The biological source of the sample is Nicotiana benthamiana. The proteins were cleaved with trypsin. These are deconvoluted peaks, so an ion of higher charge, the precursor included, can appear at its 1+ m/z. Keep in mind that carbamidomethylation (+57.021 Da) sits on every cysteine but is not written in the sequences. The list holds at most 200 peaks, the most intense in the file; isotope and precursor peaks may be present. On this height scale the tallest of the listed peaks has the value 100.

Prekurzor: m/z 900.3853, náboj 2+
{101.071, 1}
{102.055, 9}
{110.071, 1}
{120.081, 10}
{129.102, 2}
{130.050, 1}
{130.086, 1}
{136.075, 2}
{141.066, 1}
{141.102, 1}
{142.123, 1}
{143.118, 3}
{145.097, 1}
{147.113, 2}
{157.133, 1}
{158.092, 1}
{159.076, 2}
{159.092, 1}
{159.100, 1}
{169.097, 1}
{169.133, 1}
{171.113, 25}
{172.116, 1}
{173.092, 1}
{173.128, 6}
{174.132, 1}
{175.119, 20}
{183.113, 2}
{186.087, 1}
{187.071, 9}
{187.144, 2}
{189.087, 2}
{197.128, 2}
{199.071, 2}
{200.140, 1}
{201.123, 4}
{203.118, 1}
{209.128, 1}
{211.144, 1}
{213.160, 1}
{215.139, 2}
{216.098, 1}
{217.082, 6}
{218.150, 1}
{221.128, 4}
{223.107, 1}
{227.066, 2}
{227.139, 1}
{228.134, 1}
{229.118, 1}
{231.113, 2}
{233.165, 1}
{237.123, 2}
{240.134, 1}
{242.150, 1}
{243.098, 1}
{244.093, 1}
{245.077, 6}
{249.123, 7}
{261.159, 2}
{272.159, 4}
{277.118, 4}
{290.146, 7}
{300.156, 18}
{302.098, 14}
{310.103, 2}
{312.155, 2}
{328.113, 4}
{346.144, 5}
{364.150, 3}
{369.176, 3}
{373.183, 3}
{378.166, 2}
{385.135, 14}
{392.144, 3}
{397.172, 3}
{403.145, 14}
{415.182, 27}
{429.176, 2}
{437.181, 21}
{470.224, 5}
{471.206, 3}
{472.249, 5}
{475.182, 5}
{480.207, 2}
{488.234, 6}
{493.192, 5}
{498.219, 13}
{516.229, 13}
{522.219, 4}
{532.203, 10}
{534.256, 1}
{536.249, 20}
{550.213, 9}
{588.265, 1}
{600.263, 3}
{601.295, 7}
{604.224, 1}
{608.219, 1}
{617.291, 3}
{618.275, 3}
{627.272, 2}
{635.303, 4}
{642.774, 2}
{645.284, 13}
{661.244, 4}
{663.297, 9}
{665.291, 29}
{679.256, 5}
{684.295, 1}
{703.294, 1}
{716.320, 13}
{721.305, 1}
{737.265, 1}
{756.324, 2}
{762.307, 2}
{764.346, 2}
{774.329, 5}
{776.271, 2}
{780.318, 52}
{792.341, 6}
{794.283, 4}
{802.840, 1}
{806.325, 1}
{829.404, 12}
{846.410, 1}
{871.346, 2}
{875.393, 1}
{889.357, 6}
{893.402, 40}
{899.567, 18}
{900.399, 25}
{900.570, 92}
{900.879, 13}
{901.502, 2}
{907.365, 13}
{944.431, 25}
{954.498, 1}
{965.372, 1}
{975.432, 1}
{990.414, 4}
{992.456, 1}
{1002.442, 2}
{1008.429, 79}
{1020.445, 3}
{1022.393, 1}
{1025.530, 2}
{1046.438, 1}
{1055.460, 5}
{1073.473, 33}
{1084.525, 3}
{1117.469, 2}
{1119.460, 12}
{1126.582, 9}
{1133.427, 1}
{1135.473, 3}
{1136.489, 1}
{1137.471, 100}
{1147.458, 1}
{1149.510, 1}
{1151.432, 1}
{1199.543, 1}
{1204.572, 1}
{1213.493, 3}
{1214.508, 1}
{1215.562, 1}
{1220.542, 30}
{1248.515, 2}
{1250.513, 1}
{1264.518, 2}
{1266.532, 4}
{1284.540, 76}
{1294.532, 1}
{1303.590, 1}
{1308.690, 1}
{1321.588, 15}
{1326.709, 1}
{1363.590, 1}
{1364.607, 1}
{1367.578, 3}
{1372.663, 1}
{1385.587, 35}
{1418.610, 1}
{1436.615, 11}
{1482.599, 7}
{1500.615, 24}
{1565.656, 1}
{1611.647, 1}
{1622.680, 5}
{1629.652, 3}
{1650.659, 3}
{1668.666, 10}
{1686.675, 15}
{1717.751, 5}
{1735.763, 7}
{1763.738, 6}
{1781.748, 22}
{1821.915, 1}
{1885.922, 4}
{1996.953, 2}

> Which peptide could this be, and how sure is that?
1. IGEDTFEDLDEVM(ox)DR, almost certain

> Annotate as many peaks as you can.
imm E at 102.055 | imm F at 120.081 | a2 at 143.118 | y1-NH3 at 158.092 | internal-GE-CO at 159.076 | b2 at 171.113 | b2 13C at 172.116 | y1 at 175.119 | internal-GE at 187.071 | internal-DT-CO at 189.087 | internal-DT-H2O at 199.071 | internal-DL-CO at 201.123 | internal-DT at 217.082 | internal-TF-CO at 221.128 | internal-ED-H2O at 227.066 | internal-DL at 229.118 | internal-TF-H2O at 231.113 | internal-ED at 245.077 | internal-TF at 249.123 | a3 at 272.159 | internal-FE at 277.118 | y2 at 290.146 | b3 at 300.156 | internal-GED at 302.098 | internal-DTF at 364.150 | y3-CH4SO at 373.183 | internal-TFE at 378.166 | internal-FED at 392.144 | b4-H2O at 397.172 | internal-GEDT at 403.145 | b4 at 415.182 | y3 at 437.181 | y4-CH4SO at 472.249 | a5 at 488.234 | internal-EDTF at 493.192 | b5-H2O at 498.219 | b5 at 516.229 | y4 at 536.249 | y5-CH4SO at 601.295 | a6 at 635.303 | y10(2+) at 642.774 | b6-H2O at 645.284 | b6 at 663.297 | y5 at 665.291 | y11-H2O(2+) at 684.295 | y6-CH4SO at 716.320 | y6-H2O at 762.307 | a7 at 764.346 | b7-H2O at 774.329 | y6 at 780.318 | b7 at 792.341 | y13-H2O(2+) at 806.325 | y7-CH4SO at 829.404 | y7-H2O at 875.393 | b8-H2O at 889.357 | y7 at 893.402 | b8 at 907.365 | y8-CH4SO at 944.431 | y8-H2O at 990.414 | a9 at 992.456 | b9-H2O at 1002.442 | y8 at 1008.429 | b9 at 1020.445 | y9-CH4SO at 1073.473 | b10-H2O at 1117.469 | y9-H2O at 1119.460 | b10 at 1135.473 | y9 at 1137.471 | y10-CH4SO at 1220.542 | b11 at 1264.518 | y10-H2O at 1266.532 | y10 at 1284.540 | y11-CH4SO at 1321.588 | b12 at 1363.590 | y11-H2O at 1367.578 | y11 at 1385.587 | y12-CH4SO at 1436.615 | y12-H2O at 1482.599 | y12 at 1500.615 | y13-CH4SO at 1565.656 | y13-H2O at 1611.647 | y14-CH4SO at 1622.680 | y13 at 1629.652 | y14-H2O at 1668.666 | y14 at 1686.675